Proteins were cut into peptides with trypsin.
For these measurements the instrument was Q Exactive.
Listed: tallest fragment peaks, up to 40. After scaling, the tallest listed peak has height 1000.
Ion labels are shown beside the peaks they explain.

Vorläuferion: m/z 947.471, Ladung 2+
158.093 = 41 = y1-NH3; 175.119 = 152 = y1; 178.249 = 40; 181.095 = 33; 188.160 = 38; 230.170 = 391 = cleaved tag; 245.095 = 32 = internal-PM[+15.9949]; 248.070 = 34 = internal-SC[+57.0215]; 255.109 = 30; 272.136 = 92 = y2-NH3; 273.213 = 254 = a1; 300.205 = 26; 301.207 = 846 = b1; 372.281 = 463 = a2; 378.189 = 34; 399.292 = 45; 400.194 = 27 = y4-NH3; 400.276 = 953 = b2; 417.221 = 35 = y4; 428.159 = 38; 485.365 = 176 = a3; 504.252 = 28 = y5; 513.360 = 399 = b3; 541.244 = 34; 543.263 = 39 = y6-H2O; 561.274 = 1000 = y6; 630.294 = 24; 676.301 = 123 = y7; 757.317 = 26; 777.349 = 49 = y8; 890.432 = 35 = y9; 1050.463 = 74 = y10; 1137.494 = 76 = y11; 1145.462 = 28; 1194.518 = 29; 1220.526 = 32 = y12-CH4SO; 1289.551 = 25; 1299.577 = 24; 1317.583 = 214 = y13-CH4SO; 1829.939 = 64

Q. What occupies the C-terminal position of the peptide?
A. Arginine, written R.

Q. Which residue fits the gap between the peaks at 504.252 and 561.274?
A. For a gap of 57.022, the match is glycine (G), with residue mass 57.021.

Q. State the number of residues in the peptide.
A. 16 residues in total.

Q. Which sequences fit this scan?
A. [+229.1629]-AVIPM[+15.9949]SC[+57.0215]ITN[+0.9840]GSGANR
Est. probability: 98%

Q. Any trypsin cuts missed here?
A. Count: 0.

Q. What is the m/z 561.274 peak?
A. Peak at m/z 561.274, assigned y6: the last 6 residues (GSGANR), charge 1+.